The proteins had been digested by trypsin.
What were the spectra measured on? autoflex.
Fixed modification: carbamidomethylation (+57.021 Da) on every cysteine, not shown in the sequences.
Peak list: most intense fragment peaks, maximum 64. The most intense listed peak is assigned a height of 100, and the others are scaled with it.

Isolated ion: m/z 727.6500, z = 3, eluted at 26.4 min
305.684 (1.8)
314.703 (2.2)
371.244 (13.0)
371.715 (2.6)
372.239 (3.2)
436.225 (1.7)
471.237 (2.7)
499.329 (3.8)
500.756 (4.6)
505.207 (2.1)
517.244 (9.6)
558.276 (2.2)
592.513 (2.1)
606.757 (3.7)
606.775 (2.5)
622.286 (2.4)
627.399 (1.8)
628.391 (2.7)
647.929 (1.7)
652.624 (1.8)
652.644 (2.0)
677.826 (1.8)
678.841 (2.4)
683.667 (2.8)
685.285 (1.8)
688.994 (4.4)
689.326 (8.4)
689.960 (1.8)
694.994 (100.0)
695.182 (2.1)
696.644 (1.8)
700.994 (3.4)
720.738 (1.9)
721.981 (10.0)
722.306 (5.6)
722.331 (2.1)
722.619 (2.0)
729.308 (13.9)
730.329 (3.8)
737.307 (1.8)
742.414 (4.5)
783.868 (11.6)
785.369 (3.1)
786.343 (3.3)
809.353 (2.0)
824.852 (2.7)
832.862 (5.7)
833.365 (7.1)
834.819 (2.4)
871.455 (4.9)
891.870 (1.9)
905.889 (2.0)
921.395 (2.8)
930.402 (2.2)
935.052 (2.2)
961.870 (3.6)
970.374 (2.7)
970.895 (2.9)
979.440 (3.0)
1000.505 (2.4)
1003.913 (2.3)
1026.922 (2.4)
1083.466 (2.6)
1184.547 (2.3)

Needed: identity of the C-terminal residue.
Arginine [R].

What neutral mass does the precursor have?
The m/z less the proton mass (1.00728), all multiplied by 3, is 2179.928 Da.

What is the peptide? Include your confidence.
#1 KLCDPDGLS[+79.9663]DEEDQKPVR [high, 99%]

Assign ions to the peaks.
371.24 -> y3 +PVR, 499.33 -> y4 +K, 627.40 -> y5 +Q, 742.41 -> y6 +D, 371.72 -> y6^2, 871.46 -> y7 +E, 1000.51 -> y8 +E, 500.76 -> y8^2, 558.28 -> y9^2 +D, 832.86 -> y14^2, 970.37 -> y16^2 +CD, 1026.92 -> y17^2 +L, 517.24 -> b4, 786.34 -> b7 +PDG, 1003.91 -> b17^2, 305.68 -> y5-17^2, 1184.55 -> y10-98, 677.83 -> y12-98^2, 783.87 -> y14-98^2, 921.40 -> y16-98^2, 961.87 -> y16-17^2, 1083.47 -> b10-98, 606.76 -> b11-98^2, 694.99 -> prec-98^3, 721.98 -> prec-17^3, 833.37 -> y14^2 13C

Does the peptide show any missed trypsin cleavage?
Yes; the enzyme missed 1, after K1.